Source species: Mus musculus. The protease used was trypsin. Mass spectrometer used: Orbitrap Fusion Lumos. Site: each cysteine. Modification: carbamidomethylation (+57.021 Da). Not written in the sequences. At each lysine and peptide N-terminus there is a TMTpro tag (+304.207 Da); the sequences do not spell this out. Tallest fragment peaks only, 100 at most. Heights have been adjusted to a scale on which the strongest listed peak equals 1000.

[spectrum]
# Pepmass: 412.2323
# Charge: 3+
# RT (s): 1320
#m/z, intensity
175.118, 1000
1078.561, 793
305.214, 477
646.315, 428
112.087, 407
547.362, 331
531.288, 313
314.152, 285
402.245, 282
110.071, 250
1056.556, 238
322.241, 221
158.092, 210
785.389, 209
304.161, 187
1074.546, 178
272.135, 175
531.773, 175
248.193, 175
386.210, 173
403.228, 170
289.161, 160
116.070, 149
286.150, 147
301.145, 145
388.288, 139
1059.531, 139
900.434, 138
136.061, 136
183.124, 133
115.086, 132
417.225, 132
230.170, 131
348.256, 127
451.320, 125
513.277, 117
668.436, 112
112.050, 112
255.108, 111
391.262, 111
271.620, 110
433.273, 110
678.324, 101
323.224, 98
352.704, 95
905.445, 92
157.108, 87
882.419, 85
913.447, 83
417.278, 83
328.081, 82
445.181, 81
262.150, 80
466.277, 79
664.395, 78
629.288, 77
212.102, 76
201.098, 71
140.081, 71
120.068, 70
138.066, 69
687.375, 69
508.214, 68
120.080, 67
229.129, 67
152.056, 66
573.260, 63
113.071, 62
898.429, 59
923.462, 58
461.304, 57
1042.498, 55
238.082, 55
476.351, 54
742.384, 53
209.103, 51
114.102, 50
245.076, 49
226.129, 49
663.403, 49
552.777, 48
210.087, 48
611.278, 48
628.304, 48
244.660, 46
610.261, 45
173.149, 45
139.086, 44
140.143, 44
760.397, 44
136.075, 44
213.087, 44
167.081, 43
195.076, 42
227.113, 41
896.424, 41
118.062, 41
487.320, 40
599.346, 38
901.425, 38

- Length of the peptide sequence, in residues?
  7 residues long.

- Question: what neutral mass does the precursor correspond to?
  1233.675 Da, the result of (m/z minus 1.00728) times 3.

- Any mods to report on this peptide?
  No.

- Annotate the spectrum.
  - 175.118: y1
- 289.161: y2
- 402.245: y3
- 531.288: y4
- 646.315: y5
- 433.273: b1
- 352.704: b3^2
- 417.225: b4^2
- 157.108: y1-18
- 158.092: y1-17
- 272.135: y2-17
- 513.277: y4-18
- 628.304: y5-18
- 629.288: y5-17
- 785.389: y6-17
- 687.375: b3-17
- 112.087: imm R-17
- 305.214: cleaved tag

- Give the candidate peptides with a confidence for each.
  QRDELNR (confidence 0.99)

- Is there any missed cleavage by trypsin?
  The enzyme failed to cut after R2, giving a count of 1.

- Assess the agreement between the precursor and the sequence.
  Calc. m/z 412.2323, error 0.0 ppm.